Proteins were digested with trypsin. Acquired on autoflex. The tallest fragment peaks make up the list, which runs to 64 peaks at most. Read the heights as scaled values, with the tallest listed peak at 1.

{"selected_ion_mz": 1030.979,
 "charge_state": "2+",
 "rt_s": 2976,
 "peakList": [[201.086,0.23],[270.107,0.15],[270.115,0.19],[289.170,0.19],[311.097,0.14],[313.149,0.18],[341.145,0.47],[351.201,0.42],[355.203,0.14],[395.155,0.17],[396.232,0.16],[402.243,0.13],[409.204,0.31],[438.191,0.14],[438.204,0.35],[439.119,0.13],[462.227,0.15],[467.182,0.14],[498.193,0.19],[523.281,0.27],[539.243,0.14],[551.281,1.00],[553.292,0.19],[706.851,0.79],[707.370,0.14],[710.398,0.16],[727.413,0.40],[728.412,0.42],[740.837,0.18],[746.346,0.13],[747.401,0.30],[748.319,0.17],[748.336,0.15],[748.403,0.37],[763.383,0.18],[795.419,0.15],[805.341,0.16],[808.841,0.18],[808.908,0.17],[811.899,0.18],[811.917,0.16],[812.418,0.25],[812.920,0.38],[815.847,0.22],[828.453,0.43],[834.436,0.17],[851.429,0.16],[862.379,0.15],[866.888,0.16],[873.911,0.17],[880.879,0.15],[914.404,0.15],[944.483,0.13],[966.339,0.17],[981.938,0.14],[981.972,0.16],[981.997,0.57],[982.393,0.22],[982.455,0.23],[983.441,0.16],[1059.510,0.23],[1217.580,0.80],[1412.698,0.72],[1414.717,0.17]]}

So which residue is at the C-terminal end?
Arginine, written R.

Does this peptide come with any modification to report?
Yes, the peptide bears phosphorylation on S3.

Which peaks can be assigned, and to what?
201.086  b2
270.107  b3-H3PO4
341.145  b4-H3PO4
402.243  y3
438.191  b5-H3PO4
439.119  b4
551.281  b6-H3PO4
553.292  int PEVLN
706.851  y13^2+
727.413  y6
747.401  b8-H3PO4
811.917  y15^2+
812.418  y15^2+ iso1
812.920  y15^2+ iso2
828.453  y7
834.436  b9-H3PO4
914.404  b9-H2O
981.997  parent-H3PO4^2+
1412.698  y13

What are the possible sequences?
AES(ph)APLPVSADDTPEVLNR (firm)

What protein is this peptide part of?
Phosphatidate cytidylyltransferase 2 (CDS2, O95674), residues 39 to 57.

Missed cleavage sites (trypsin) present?
None were missed.

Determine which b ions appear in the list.
b2 and b4.